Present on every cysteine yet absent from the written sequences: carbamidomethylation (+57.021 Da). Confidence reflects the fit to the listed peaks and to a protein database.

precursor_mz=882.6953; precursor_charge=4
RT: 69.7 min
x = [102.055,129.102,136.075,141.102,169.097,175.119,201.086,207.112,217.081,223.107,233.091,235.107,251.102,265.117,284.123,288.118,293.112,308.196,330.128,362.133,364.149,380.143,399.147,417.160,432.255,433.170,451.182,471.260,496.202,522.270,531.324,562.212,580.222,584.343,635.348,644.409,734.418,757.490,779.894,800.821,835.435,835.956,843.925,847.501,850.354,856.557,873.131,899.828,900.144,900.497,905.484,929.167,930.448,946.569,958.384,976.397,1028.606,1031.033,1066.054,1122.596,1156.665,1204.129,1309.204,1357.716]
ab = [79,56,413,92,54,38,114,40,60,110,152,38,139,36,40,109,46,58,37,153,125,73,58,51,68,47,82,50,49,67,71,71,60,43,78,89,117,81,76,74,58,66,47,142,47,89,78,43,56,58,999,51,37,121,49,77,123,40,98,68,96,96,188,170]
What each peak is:
  175.12 y1
  432.26 y4
  531.32 y5
  644.41 y6
  757.49 y7
  856.56 y8
  1028.61 y10
  1156.67 y11
  900.50 y16(2+)
  1066.05 y19(2+)
  1122.60 y20(2+)
  1204.13 y21(2+)
  1309.20 y23(2+)
  873.13 y23(3+)
  1357.72 y24(2+)
  905.48 y24(3+)
  929.17 y25(3+)
  251.10 b2
  380.14 b3
  451.18 b4
  580.22 b5
  233.09 b2-18
  362.13 b3-18
  433.17 b4-18
  562.21 b5-18
  223.11 a2
  141.10 AP-28 internal
  169.10 AP internal
  201.09 EA internal
  207.11 YA-28 internal
  217.08 SE internal
  235.11 YA internal
  265.12 EY-28 internal
  288.12 SEA internal
  293.11 EY internal
  308.20 PPI internal
  330.13 EAE internal
  364.15 AEY internal
  417.16 SEAE internal
  471.26 PPIY internal
  584.34 PPIYI internal
  102.06 imm E
  136.08 imm Y
Putative peptide: YSEAEYAPPIYIAEMEKEEKQGDVILVSGIR
Chance of being right: 99%
Modified residues: none
Formula: C158H247N37O52S
Theoretical neutral mass: 3526.7542 Da
Precursor error: -0.6 ppm
Protein: Nuclear pore membrane glycoprotein 210-like (NUP210L, Q5VU65)
Organism: Homo sapiens
Neutral mass: 3526.752 Da
Apparently also in the isolation window: IYSHDGTDSPPDADEVVIVLNNFK [z=3] - y4 522.27, y5 635.35, y6 734.42, y7 847.50, y8 946.57, b9 976.40

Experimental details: Biological source: Homo sapiens. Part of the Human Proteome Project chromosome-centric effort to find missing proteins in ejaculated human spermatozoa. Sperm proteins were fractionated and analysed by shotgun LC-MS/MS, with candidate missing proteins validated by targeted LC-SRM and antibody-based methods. Digestion protease: trypsin. MS2 fragmentation method: HCD.